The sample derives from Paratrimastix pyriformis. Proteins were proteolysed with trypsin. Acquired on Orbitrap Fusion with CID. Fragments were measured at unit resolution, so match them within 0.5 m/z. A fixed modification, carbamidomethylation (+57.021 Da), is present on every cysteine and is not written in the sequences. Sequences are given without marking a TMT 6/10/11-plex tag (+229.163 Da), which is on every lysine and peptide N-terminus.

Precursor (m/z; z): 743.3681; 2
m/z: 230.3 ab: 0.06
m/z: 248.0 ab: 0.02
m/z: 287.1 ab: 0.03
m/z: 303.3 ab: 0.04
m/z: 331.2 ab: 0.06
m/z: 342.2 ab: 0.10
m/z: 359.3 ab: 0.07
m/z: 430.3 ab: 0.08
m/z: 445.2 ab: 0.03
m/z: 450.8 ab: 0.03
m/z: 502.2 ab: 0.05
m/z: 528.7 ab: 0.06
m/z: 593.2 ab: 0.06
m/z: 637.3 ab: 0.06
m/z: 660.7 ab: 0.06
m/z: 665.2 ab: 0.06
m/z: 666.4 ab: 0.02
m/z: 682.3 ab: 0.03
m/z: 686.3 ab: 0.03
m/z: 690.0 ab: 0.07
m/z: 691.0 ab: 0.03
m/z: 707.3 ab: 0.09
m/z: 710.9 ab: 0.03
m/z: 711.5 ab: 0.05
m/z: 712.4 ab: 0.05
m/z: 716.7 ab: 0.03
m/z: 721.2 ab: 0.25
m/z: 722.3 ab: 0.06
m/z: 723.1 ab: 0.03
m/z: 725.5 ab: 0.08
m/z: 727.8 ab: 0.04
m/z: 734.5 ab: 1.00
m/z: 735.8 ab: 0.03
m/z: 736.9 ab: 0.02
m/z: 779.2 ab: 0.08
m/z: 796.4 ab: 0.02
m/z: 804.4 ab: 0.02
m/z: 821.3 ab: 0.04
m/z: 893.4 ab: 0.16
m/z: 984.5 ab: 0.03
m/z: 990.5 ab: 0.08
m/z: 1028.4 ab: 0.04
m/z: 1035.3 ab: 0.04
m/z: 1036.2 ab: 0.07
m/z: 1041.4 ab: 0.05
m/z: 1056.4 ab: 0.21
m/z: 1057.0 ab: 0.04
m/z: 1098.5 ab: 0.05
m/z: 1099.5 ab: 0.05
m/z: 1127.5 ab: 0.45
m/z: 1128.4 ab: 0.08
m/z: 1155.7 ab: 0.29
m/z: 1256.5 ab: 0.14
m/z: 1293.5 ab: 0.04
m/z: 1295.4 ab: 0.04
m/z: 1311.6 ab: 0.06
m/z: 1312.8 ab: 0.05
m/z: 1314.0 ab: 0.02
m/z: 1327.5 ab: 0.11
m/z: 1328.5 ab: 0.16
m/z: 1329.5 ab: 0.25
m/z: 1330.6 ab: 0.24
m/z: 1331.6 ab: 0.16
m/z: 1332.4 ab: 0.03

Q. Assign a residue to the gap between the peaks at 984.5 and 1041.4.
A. For a gap of 56.9, the match is glycine (G), with residue mass 57.0.

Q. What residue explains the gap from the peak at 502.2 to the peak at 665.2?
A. A gap of 163.0 fits tyrosine (Y), residue mass 163.1.

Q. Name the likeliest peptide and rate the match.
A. TGGGYNNYAPSR - very high, 99%

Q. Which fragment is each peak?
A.
- 734.5: parent-H2O^2+
- 1127.5: b9
- 1155.7: y11
- 1056.4: b8
- 893.4: b7
- 342.2: y3-NH3
- 707.3: y6
- 430.3: y4
- 779.2: b6
- 1128.4: b9 isotope
- 359.3: y3
- 593.2: y5
- 1311.6: b11
- 665.2: b5
- 637.3: a5
- 331.2: b1
- 502.2: b4
- 1098.5: y10
- 1041.4: y9
- 1293.5: b11-H2O
- 821.3: y7
- 1028.4: a8
- 303.3: a1
- 984.5: y8
- 445.2: b3
- 804.4: y7-NH3